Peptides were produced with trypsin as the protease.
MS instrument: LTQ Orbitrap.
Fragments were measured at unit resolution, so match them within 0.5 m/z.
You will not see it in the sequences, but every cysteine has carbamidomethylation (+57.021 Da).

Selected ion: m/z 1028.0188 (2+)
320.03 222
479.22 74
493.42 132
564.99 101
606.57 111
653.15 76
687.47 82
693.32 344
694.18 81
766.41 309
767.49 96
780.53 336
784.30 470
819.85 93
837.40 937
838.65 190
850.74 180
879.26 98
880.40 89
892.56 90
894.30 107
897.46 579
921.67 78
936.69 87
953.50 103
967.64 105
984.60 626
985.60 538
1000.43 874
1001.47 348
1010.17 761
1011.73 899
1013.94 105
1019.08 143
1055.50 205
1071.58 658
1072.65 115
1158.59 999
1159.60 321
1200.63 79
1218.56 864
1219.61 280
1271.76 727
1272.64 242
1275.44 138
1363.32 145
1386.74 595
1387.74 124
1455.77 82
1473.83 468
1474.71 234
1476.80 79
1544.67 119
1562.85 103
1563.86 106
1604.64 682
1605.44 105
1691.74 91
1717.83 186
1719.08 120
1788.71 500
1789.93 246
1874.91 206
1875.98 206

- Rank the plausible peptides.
  HEALMSDLSAYGSSIQALR[+6.0201] - 0.99

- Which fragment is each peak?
  493.42 y4 | 606.57 y5 | 693.32 y6 | 780.53 y7 | 837.40 y8 | 1000.43 y9 | 1071.58 y10 | 1158.59 y11 | 1271.76 y12 | 1386.74 y13 | 1473.83 y14 | 1604.64 y15 | 1717.83 y16 | 1788.71 y17 | 784.30 b7 | 897.46 b8 | 984.60 b9 | 1055.50 b10 | 1218.56 b11 | 1275.44 b12 | 1562.85 b15 | 1874.91 b18 | 1455.77 y14-H2O | 320.03 b3-H2O | 766.41 b7-H2O | 879.26 b8-H2O | 1200.63 b11-H2O | 1544.67 b15-H2O | 1019.08 prec-H2O^2 | 694.18 y6+i | 767.49 b7-H2O+i | 1001.47 y9+i | 1072.65 y10+i | 1159.60 y11+i | 1219.61 b11+i | 1272.64 y12+i | 1387.74 y13+i | 1474.71 y14+i | 1563.86 b15+i | 1605.44 y15+i | 1875.98 b18+i

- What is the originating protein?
  Spectrin alpha chain, non-erythrocytic 1 (Sptan1, P16546), residues 932 to 950.

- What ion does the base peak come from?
  The ion at m/z 1158.59 is y11, corresponding to the last 11 residues (SAYGSSIQALR), charge 1+.

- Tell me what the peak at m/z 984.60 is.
  The peak at m/z 984.60 is assigned to b9, which represents the first 9 residues (HEALMSDLS), charge 1+.